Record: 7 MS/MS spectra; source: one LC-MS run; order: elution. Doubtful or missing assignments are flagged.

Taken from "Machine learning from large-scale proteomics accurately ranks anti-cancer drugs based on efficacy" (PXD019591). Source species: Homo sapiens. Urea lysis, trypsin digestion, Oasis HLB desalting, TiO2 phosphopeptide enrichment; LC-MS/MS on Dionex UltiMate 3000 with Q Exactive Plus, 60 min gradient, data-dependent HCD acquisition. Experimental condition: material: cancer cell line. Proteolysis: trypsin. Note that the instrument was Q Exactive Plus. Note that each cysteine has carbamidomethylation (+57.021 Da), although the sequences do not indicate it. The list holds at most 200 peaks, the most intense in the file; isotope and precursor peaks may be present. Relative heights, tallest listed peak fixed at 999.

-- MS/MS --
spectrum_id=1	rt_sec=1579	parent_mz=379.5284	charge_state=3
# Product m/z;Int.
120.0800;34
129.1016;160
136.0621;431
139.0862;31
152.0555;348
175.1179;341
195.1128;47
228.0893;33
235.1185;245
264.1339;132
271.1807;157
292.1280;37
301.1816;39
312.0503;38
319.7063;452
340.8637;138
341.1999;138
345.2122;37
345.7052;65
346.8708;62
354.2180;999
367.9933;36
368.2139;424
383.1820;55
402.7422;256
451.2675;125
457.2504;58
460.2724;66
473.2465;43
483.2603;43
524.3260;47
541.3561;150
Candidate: HPPS(ph)PPLRR
Est. probability: 99%
Calculated monoisotopic mass: 1135.5652 Da | Precursor mass error: -1.6 ppm | Intensity explained: 55% | Species: Homo sapiens | Measured neutral mass: 1135.563 Da
Marked peaks: 175.1179 (y1) | 195.1128 (int(PP)) | 235.1185 (b2) | 271.1807 (y4(2+)) | 319.7063 (y5(2+)) | 346.8708 (precursor-98(3+)) | 354.2180 (y6-98(2+)) | 402.7422 (y7-98(2+)) | 451.2675 (y8-98(2+)) | 524.3260 (y4-17) | 541.3561 (y4)

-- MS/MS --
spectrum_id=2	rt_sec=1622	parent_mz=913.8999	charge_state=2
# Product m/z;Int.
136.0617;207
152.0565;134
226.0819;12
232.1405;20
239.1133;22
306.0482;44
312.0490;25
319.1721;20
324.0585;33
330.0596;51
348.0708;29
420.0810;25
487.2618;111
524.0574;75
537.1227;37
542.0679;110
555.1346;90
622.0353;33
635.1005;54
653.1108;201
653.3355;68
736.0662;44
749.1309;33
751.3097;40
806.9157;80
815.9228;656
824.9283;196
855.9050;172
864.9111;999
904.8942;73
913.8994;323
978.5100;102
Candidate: THTTALAGRS(ph)PS(ph)PASGR
Est. probability: 70%
Next best: THT(ph)TALAGRSPS(ph)PASGR - 10%; THTT(ph)ALAGRSPS(ph)PASGR - 5%
Species: Homo sapiens | Measured neutral mass: 1825.785 Da
Marked peaks for the first candidate: 232.1405 (y2) | 239.1133 (b2) | 319.1721 (y3) | 487.2618 (y5) | 653.3355 (y7-98) | 751.3097 (y7) | 864.9111 (precursor-98(2+)) | 904.8942 (precursor-18(2+)) | 913.8994 (precursor(2+)) | 978.5100 (b10-98)

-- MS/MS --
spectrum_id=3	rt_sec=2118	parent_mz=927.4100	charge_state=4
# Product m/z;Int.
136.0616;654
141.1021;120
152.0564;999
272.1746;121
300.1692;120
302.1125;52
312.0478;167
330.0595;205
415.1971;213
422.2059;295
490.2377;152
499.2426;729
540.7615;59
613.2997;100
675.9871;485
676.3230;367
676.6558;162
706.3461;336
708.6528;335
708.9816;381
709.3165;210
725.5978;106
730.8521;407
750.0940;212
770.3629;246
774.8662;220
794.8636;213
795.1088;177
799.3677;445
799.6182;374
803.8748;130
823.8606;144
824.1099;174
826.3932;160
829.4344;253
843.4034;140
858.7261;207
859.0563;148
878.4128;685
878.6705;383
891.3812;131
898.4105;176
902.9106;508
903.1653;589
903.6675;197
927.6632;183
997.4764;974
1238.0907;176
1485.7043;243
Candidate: IWDPTPSHT(ph)PAGAATPGRGDT(ph)PGHATPGHGGATSSAR
Est. probability: 20%
Next best: IWDPTPSHTPAGAAT(ph)PGRGDT(ph)PGHATPGHGGATSSAR - 10%; IWDPTPS(ph)HTPAGAATPGRGDT(ph)PGHATPGHGGATSSAR - 10%; IWDPTPSHT(ph)PAGAAT(ph)PGRGDTPGHATPGHGGATSSAR - 5%
Measured neutral mass: 3705.611 Da
Marked peaks for the first candidate: 272.1746 (a2) | 300.1692 (b2) | 415.1971 (b3) | 422.2059 (y9(2+)) | 490.2377 (y11-18(2+)) | 499.2426 (y11(2+)) | 540.7615 (y12-18(2+)) | 613.2997 (b5) | 706.3461 (y8) | 708.6528 (y22(3+)) | 708.9816 (y22(3+) isotope) | 709.3165 (y22(3+) 2nd isotope) | 730.8521 (y16(2+)) | 823.8606 (y34(4+)) | 824.1099 (y34(4+) isotope) | 843.4034 (y9) | 902.9106 (precursor-98(4+)) | 903.1653 (precursor-98(4+) isotope) | 997.4764 (y11) | 1485.7043 (b15-98)

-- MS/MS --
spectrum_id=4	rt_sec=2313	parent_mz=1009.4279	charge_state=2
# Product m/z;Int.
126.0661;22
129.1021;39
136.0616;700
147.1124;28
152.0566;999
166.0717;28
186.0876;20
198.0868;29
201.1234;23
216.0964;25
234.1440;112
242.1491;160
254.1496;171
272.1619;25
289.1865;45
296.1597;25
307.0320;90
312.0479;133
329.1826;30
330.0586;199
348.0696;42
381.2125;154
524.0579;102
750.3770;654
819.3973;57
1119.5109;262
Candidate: ASLQSGQEGAGDS(ph)PGSQFSK
Est. probability: 90%
Calculated monoisotopic mass: 2016.8426 Da | Precursor mass error: -0.7 ppm | Intensity explained: 37% | Species: Homo sapiens | Measured neutral mass: 2016.841 Da
Marked peaks: 129.1021 (y1-18) | 147.1124 (y1) | 186.0876 (int(GAG)) | 234.1440 (y2) | 254.1496 (b3-18) | 272.1619 (b3) | 329.1826 (int(SLQ)) | 381.2125 (y3) | 750.3770 (y7) | 819.3973 (y8-98) | 1119.5109 (y12-98)

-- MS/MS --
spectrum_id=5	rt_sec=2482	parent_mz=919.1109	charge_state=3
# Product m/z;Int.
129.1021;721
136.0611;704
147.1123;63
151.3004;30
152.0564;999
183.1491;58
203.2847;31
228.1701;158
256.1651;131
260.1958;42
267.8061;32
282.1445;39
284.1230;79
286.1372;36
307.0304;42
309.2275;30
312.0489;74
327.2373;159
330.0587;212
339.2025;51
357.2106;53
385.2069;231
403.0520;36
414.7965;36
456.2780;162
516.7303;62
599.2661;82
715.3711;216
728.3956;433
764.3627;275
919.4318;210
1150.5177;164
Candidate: VKVEPADSVESSPPSITHS(ph)PQNELK
Est. probability: 75%
Next best: VKVEPADSVESSPPSIT(ph)HSPQNELK - 10%; VKVEPADSVESSPPS(ph)ITHSPQNELK - 5%
Species: Homo sapiens | Measured neutral mass: 2754.311 Da
Marked peaks for the first candidate: 129.1021 (y1-18) | 147.1123 (y1) | 228.1701 (b2) | 260.1958 (y2) | 282.1445 (int(SPP)) | 284.1230 (int(PAD)) | 309.2275 (b3-18) | 327.2373 (b3) | 339.2025 (int(KVE-18)) | 357.2106 (int(KVE)) | 456.2780 (b4) | 516.7303 (y8(2+)) | 599.2661 (int(PADSVE)) | 715.3711 (y13-98(2+)) | 728.3956 (y6) | 764.3627 (y13(2+)) | 1150.5177 (y21(2+))

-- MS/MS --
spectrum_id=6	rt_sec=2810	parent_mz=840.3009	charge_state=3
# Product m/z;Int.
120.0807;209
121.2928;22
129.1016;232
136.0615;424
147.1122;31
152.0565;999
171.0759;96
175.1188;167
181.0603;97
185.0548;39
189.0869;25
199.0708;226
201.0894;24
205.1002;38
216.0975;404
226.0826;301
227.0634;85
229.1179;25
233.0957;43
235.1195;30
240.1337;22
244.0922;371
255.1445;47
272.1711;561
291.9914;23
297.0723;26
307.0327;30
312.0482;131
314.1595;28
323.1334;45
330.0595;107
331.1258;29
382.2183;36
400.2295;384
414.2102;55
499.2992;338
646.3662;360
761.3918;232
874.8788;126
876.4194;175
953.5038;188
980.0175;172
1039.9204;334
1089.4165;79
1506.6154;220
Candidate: NESEDNKFS(ph)DDS(ph)DDDFVQPR
Est. probability: 75%
Next best: NES(ph)EDNKFSDDS(ph)DDDFVQPR - 10%
Species: Homo sapiens | Measured neutral mass: 2517.881 Da
Marked peaks for the first candidate: 120.0807 (immonium F) | 175.1188 (y1) | 216.0975 (a2) | 226.0826 (b2-18) | 227.0634 (b2-17) | 244.0922 (b2) | 255.1445 (y2-17) | 272.1711 (y2) | 331.1258 (b3) | 382.2183 (y3-18) | 400.2295 (y3) | 499.2992 (y4) | 646.3662 (y5) | 761.3918 (y6) | 876.4194 (y7) | 1089.4165 (y18-98(2+))

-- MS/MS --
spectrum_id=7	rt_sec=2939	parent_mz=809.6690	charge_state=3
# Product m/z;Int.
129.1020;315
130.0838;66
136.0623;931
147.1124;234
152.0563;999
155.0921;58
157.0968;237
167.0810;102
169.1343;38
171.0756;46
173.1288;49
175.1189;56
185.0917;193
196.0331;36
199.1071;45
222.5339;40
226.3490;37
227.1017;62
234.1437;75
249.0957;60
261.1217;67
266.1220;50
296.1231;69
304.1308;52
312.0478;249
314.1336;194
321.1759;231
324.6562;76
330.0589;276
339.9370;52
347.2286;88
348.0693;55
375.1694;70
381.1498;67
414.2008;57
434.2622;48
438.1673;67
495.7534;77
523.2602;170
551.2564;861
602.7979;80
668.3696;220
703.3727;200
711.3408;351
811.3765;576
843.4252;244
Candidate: HQDGLPYIDDS(ph)PSSS(ph)PHLSSK
Est. probability: 45%
Next best: HQDGLPYIDDSPS(ph)SS(ph)PHLSSK - 15%; HQDGLPYIDDSPSS(ph)S(ph)PHLSSK - 10%; HQDGLPYIDDS(ph)PSS(ph)SPHLSSK - 10%
Species: Homo sapiens | Measured neutral mass: 2425.985 Da
Marked peaks for the first candidate: 129.1020 (y1-18) | 130.0838 (y1-17) | 147.1124 (y1) | 234.1437 (y2) | 249.0957 (b2-17) | 266.1220 (b2) | 321.1759 (y3) | 324.6562 (b6(2+)) | 381.1498 (b3) | 434.2622 (y4) | 438.1673 (b4) | 523.2602 (a5) | 551.2564 (b5) | 668.3696 (y6) | 811.3765 (b7)